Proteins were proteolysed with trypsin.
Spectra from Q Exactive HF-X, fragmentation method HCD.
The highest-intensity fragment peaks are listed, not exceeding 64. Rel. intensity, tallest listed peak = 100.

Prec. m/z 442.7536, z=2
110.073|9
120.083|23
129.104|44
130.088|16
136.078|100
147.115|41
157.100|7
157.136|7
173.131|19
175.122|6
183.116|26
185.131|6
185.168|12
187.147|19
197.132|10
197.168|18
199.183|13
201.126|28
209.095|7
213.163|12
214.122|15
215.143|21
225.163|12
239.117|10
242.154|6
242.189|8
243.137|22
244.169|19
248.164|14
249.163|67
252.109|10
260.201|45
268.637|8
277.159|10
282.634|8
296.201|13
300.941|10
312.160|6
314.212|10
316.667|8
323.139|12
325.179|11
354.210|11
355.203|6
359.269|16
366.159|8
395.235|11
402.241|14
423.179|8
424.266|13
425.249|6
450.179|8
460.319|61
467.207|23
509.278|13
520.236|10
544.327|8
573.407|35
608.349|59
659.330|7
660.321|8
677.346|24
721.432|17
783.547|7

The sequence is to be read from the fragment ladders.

The precursor, m/z 442.7536 with charge state 2+, has neutral mass 883.493 Da.

y series read C-terminus first; origin at water plus a proton (19.018):
y1 147.115: +128.097 = K
y2 248.164: +101.049 = T
y3 395.235: +147.071 = F
y4 509.278: +114.043 = N
y5 608.349: +99.071 = V
y6 721.432: +113.083 = L/I
Difference between MH+ and the last y ion: 163.07 = Y

Match: YIVNFTK, calculated mass 883.480 Da. Telling L from I takes more than these masses.

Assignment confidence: 0.99
Assigned peaks: 120.083 = immonium F, 129.104 = y1-H2O, 130.088 = y1-NH3, 136.078 = immonium Y, 147.115 = y1, 248.164 = y2, 249.163 = a2, 277.159 = b2, 395.235 = y3, 509.278 = y4, 608.349 = y5, 721.432 = y6